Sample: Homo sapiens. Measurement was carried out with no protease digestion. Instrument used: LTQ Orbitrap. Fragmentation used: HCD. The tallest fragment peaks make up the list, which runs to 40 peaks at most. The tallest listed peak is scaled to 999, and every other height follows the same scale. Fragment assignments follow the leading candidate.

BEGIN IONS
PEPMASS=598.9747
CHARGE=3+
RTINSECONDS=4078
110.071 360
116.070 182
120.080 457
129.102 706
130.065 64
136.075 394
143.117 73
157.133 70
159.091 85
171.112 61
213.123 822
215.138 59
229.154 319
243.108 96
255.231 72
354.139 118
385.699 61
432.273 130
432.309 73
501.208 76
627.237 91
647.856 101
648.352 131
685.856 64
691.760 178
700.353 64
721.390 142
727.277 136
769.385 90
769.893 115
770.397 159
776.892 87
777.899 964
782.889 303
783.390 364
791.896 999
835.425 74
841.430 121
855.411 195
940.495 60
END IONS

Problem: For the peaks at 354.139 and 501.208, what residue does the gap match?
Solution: Measured gap 147.069 versus residue mass 147.068: a match to phenylalanine (F).

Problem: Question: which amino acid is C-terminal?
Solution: Proline, written P.

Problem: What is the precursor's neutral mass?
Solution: 1793.902 Da, calculated as (m/z − 1.00728) × 3.

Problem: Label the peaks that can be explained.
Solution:
116.07 → y1
213.12 → y2
855.41 → y8
647.86 → y12 2+
721.39 → y13 2+
354.14 → b4
501.21 → b5
770.40 → b7
385.70 → b7 2+
841.43 → b8
940.50 → b9
648.35 → b12 2+
791.90 → b15 2+
782.89 → b15-H2O 2+
783.39 → b15-NH3 2+
143.12 → int AV-CO
171.11 → int AV
243.11 → int GGQ
120.08 → F immonium

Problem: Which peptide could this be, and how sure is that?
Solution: [Gln->pyro-Glu]-QGGQFLRAVAQRCPSPP
ID confidence: 0.99

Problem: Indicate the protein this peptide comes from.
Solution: Palmitoyl-protein thioesterase 1 (PPT1, P50897), residues 116 to 132.